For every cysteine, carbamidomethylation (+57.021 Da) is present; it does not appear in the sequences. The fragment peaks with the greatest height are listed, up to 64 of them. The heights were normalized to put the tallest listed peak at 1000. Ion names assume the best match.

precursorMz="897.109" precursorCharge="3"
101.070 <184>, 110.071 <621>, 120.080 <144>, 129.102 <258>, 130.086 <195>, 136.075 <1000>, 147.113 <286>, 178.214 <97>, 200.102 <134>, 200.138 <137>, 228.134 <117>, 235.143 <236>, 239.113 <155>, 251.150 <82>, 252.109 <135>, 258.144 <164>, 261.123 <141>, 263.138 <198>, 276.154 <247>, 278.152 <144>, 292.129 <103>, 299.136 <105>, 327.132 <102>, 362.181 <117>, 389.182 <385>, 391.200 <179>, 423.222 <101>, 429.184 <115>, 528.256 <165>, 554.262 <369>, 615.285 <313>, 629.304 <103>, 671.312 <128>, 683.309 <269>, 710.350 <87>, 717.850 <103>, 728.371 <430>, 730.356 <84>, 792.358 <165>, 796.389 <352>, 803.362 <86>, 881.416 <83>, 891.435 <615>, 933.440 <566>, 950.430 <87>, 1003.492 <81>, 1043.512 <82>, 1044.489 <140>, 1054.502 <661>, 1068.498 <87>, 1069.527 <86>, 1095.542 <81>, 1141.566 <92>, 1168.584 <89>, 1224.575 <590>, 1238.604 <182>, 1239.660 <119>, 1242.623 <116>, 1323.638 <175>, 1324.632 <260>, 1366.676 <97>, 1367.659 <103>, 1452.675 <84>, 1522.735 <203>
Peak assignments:
* 147.113 = y1 +K
* 276.154 = y2 +E
* 423.222 = y3 +F
* 554.262 = y4 +M
* 683.309 = y5 +E
* 796.389 = y6 +L
* 933.440 = y7 +H
* 1224.575 = y9 +YQ
* 1323.638 = y10 +V
* 1522.735 = y12 +AQ
* 263.138 = b2 +VY
* 615.285 = b5 +THN
* 728.371 = b6 +L
* 891.435 = b7 +Y
* 1054.502 = b8 +Y
* 1238.604 = b10 +LA
* 1366.676 = b11 +Q
* 129.102 = y1-H2O
* 130.086 = y1-NH3
* 258.144 = y2-H2O
* 1043.512 = y8-H2O
* 1044.489 = y8-NH3
* 717.850 = y11-NH3++
* 710.350 = b6-H2O
* 235.143 = a2
* 200.102 = int AQ
* 200.138 = int NL-CO
* 228.134 = int NL
* 239.113 = int TH
* 251.150 = int HL
* 252.109 = int HN
* 292.129 = int YQ
* 299.136 = int YY-CO
* 327.132 = int YY
* 429.184 = int YQH
* 528.256 = int HNLY
* 101.070 = immonium Q
* 110.071 = immonium H
* 120.080 = immonium F
* 136.075 = immonium Y
* 1324.632 = y10 13C
What it could be:
1. VYTHNLYYLAQVYQHLEMFEK	very high
Modifications: none
Theoretical neutral mass: 2688.3046 Da
Bonds covered: 16 of 20
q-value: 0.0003
Stretches of unproven order: V1-Y2, T3-N5, Y13-Q14

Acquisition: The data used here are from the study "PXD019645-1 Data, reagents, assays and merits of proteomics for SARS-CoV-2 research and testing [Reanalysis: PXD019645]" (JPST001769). Enzyme: trypsin. Run on Orbitrap Fusion Lumos.